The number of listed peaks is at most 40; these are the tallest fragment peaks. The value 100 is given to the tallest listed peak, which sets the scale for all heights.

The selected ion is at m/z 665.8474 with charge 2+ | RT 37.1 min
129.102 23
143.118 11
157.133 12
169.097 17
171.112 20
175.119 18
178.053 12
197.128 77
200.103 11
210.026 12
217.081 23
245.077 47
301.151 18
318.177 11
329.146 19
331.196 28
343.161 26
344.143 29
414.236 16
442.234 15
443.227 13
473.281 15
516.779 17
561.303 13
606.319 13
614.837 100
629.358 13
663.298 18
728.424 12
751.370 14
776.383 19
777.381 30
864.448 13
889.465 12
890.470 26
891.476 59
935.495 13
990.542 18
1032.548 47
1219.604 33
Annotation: 318.177 [y3 +NGK], 663.298 [y6 +TDE], 776.383 [y7 +L], 889.465 [y8 +L], 171.112 [b2 +IG], 343.161 [b4 +GD], 442.234 [b5 +V], 129.102 [y1-18], 301.151 [y3-17], 143.118 [a2], 414.236 [a5]
Best hit: IGGDVLLTDENGK (almost certain)
Precursor mass error: +2.0 ppm
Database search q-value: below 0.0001
From protein: NAD-dependent epimerase/dehydratase (RAM_42305, A0A9R0P5X8)
Position in protein: 171-183
Taxon: Amycolatopsis mediterranei
Measured neutral mass: 1329.680 Da

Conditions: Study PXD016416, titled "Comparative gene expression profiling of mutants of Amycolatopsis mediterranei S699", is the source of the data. The material is from Amycolatopsis mediterranei S699. Experimental condition: material: cells. Protease used: trypsin. Run on Q Exactive.